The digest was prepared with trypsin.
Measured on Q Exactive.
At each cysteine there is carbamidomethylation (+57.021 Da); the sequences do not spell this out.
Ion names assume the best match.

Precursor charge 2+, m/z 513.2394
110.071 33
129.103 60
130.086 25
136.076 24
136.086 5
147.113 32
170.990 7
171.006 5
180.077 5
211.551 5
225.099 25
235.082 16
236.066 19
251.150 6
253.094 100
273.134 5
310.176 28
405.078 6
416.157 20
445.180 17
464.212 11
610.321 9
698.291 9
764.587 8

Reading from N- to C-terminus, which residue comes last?
K (lysine).

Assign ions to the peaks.
- y1, 147.113
- y2, 310.176
- y5, 610.321
- b2, 253.094
- b3, 416.157
- y1-H2O, 129.103
- y1-NH3, 130.086
- b2-H2O, 235.082
- b6-H2O, 698.291
- a2, 225.099
- internal YGKD, 464.212
- imm. H, 110.071
- imm. Y, 136.076

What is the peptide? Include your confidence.
* DHYGKDYK: confident, 98%